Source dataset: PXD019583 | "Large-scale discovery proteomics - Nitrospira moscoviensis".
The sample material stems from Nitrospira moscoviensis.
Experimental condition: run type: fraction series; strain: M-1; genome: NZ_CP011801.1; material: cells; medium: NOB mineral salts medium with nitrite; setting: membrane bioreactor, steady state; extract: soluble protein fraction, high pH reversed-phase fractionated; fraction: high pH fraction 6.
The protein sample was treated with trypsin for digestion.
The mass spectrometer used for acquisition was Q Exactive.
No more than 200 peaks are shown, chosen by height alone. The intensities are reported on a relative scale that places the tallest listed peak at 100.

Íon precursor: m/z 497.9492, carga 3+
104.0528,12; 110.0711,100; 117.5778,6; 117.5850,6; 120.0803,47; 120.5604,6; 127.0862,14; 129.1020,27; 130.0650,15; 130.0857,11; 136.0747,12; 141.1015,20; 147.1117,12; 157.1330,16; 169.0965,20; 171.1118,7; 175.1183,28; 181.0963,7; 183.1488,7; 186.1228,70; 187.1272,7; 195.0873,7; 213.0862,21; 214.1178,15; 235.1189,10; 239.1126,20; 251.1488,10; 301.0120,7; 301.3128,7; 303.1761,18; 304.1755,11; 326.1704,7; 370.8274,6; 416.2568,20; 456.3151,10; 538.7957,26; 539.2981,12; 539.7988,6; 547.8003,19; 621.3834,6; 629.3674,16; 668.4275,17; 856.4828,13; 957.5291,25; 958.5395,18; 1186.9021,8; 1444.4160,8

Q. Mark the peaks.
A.
ion	m/z
imm. H	110.0711
int VA	171.1118
y1	175.1183
a2	186.1228
a2 isotope	187.1272
b2	214.1178
int HT	239.1126
int IH	251.1488
y2	303.1761
y3	416.2568
b10^2+	538.7957
b10^2+ isotope	539.2981
b10^2+ 2nd isotope	539.7988
y9^2+	547.8003
y5	629.3674
y7	856.4828
y8	957.5291
y8 isotope	958.5395

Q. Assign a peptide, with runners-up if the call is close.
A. NVAIHTNLNVIQR
How sure: confident

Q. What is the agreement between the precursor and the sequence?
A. The error is -4.0 ppm relative to the theoretical m/z of 497.9512.

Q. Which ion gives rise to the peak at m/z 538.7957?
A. Identity of m/z 538.7957: b10^2+ - the first 10 residues (NVAIHTNLNV), charge 2+.

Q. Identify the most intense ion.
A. At m/z 110.0711: imm. H, corresponding to the immonium ion of histidine.